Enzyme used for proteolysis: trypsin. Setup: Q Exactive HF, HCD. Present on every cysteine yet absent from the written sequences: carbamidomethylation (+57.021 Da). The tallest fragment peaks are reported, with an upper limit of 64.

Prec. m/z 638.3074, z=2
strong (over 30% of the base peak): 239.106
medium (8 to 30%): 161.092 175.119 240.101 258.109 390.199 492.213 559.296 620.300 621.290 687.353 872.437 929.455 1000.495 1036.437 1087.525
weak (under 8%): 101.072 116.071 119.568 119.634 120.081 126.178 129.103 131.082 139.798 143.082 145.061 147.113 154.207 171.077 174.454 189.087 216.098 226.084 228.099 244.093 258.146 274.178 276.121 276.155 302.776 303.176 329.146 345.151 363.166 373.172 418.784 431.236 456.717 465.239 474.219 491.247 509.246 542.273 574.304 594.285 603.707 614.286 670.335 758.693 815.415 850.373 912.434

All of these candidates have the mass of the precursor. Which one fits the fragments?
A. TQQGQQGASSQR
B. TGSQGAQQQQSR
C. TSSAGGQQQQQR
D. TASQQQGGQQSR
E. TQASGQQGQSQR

Answer: C (TSSAGGQQQQQR). How many b and y ions does each candidate match? 2 for A, 1 for B, 13 for C, 1 for D and 2 for E.

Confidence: secure, 99%
Annotation:
  929.455 y8
  687.353 y5
  872.437 y7
  175.119 y1
  161.092 a2
  1087.525 y10
  258.109 b3-H2O
  1000.495 y9
  559.296 y4
  431.236 y3
  171.077 b2-H2O
  189.087 b2
  303.176 y2
  815.415 y6
  912.434 y8-NH3
  456.717 y8-NH3 2+
  542.273 y4-NH3
  329.146 b4-H2O
  216.098 internal SAG
  670.335 y5-NH3
  101.072 imm(Q)
  276.121 b3
  465.239 y8 2+